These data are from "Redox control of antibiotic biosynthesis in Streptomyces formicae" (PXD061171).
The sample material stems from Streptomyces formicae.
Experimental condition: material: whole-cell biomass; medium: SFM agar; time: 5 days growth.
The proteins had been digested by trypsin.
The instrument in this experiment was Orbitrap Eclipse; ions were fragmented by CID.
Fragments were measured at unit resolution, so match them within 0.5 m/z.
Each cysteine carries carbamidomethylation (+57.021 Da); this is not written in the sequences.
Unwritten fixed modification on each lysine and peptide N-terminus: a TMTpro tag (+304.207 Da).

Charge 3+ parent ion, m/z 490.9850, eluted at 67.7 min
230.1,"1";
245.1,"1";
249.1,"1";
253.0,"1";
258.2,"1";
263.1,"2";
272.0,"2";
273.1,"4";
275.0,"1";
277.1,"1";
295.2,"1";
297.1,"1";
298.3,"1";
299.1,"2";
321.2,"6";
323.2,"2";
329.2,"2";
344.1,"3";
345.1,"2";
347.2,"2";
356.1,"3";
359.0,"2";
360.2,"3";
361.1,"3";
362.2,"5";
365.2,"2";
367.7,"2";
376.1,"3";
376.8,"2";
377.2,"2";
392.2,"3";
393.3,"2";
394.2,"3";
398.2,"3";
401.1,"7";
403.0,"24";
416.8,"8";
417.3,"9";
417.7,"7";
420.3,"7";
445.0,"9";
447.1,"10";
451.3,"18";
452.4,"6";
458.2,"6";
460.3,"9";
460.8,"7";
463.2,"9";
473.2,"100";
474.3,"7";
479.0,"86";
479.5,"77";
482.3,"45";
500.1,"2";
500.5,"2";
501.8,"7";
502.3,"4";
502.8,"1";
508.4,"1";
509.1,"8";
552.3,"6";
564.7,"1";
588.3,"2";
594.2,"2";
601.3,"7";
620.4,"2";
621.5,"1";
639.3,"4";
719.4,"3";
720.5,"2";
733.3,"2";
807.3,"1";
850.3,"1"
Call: TTIVLSTK (prob. 0.98)
Chemical formula: C54[13C]14H121N11[15N]4O19; Monoisotopic mass: 1469.9314 Da; Observed mass: 1469.933 Da; Order taken from the database: T1-V4
Ions assigned: 376.8 is y4++, 416.8 is b5++, 451.3 is y1, 452.4 is y1 isotope, 460.3 is b6++, 479.5 is a2, 552.3 is y2, 639.3 is y3, 719.4 is b4, 720.5 is b4 isotope